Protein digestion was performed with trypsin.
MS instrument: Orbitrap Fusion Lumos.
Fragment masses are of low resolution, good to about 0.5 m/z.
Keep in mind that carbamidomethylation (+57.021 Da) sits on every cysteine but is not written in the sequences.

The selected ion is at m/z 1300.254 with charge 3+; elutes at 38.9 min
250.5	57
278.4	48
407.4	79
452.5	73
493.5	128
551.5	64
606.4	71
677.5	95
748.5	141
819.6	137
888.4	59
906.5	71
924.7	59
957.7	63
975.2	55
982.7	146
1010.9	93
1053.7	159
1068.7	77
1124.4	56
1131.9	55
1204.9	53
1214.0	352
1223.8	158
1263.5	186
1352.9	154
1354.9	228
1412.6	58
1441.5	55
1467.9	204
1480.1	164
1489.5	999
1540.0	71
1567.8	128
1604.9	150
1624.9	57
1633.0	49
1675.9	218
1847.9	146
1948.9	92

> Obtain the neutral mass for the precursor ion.
With 1.00728 as the proton mass, (m/z − 1.00728) × 3 = 3897.740 Da.

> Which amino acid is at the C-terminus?
Arginine, written R.

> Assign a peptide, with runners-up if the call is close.
NYENDEGTPGLLAVYQDATGDAHDEGLAYAAAIGCTR, very strong

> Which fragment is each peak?
278.4 -> b2 | 407.4 -> b3 | 493.5 -> y4 | 606.4 -> y5 | 677.5 -> y6 | 748.5 -> y7 | 819.6 -> y8 | 906.5 -> b8-NH3 | 924.7 -> y18^2 | 975.2 -> y19^2 | 982.7 -> y9 | 1010.9 -> y20^2 | 1053.7 -> y10 | 1204.9 -> y23-H2O^2 | 1214.0 -> y23^2 | 1223.8 -> y12 | 1263.5 -> y24^2 | 1352.9 -> y13 | 1467.9 -> y14 | 1480.1 -> y29-H2O^2 | 1604.9 -> y15 | 1675.9 -> y16 | 1847.9 -> y18 | 1948.9 -> y19